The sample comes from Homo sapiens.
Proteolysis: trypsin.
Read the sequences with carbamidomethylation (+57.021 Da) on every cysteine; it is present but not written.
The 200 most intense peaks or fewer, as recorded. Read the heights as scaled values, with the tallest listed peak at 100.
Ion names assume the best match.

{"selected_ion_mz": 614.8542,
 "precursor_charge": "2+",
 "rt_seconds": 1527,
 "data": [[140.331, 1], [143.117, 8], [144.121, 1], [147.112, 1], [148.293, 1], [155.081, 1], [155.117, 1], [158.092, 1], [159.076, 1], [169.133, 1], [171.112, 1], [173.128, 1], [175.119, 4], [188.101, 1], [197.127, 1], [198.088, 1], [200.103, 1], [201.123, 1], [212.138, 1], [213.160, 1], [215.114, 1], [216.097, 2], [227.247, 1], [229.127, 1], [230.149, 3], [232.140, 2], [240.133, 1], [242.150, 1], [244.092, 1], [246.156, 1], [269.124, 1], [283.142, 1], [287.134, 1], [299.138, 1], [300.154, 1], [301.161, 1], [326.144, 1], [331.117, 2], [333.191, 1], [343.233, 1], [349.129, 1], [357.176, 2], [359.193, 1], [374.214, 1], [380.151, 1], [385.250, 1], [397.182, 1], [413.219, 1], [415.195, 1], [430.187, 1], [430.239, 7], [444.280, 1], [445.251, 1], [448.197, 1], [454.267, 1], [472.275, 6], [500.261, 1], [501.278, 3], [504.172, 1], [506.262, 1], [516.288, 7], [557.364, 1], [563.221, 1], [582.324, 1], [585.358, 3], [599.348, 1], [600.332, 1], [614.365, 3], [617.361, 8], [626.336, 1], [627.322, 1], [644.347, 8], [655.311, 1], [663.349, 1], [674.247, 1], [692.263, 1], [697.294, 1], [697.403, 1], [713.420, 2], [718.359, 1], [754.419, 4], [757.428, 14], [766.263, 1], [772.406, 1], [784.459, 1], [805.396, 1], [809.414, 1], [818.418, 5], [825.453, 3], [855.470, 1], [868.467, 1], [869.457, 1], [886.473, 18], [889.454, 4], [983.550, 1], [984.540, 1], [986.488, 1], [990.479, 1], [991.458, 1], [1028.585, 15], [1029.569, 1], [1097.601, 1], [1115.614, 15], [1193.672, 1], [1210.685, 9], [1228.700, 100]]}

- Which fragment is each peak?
  y1-17 (158.092), a2 (173.128), y1 (175.119), b2 (201.123), y2-17 (229.127), y2 (246.156), b3 (343.233), internal SK(me)E (359.193), y3 (374.214), a4 (444.280), y4 (445.251), b4-18 (454.267), b4 (472.275), y5 (516.288), a5 (557.364), b5 (585.358), y6-17 (627.322), y6 (644.347), b6 (713.420), y7 (757.428), b7 (784.459), y8-18 (868.467), y8 (886.473), b9 (983.550), y9 (1028.585), y10-18 (1097.601), y10 (1115.614), precursor (1228.700)

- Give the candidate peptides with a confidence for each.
  LSK(me)ELQAAQAR
Estimated confidence: strong

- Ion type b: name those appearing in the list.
  b2, b3, b4, b5, b6, b7 and b9.

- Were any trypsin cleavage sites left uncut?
  Zero.

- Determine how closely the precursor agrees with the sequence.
  Referenced to the computed m/z of 614.8540, the error is +0.3 ppm.